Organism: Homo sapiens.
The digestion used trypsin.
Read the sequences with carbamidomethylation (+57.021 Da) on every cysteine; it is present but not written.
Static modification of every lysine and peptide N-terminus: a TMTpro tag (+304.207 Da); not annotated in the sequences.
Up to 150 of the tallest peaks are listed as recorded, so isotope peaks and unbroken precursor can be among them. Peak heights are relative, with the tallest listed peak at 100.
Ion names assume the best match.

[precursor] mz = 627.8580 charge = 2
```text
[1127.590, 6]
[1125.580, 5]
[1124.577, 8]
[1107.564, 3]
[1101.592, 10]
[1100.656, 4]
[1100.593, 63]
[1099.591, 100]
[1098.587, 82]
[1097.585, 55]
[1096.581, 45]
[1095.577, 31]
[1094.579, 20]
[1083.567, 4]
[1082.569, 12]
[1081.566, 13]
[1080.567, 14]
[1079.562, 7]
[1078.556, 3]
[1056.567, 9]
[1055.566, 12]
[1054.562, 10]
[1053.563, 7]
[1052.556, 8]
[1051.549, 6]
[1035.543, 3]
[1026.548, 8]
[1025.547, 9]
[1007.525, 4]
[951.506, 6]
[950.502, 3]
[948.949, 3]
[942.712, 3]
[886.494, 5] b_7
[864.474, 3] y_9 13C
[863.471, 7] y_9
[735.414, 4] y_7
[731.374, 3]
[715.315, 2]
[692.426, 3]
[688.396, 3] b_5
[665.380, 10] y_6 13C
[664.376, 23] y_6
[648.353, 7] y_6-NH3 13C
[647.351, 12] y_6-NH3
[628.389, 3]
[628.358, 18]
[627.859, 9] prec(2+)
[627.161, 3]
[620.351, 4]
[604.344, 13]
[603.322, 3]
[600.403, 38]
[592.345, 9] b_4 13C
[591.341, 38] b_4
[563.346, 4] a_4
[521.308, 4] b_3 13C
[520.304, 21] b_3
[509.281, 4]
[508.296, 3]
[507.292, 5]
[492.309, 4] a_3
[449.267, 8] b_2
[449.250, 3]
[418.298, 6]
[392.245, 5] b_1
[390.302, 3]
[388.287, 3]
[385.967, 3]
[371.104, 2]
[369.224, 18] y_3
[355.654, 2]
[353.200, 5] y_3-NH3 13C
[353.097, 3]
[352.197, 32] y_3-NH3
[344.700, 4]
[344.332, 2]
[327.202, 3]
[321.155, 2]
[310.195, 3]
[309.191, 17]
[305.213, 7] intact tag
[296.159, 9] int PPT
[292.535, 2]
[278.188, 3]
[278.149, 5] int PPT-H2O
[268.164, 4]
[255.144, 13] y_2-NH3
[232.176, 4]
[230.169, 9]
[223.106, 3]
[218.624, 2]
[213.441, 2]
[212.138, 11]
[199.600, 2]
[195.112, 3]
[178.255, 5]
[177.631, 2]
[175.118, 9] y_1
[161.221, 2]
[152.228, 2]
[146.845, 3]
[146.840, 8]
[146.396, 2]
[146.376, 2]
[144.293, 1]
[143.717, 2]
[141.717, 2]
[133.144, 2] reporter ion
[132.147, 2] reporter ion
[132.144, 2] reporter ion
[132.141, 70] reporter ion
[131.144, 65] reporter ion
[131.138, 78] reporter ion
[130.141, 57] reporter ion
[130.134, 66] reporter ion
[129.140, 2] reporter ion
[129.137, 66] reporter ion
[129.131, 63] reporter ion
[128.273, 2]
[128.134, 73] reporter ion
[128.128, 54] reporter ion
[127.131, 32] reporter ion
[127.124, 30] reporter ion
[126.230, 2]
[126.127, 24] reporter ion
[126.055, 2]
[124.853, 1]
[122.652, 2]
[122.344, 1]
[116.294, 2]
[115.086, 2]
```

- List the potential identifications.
  - SGAAPPTPPR (prob. 0.99)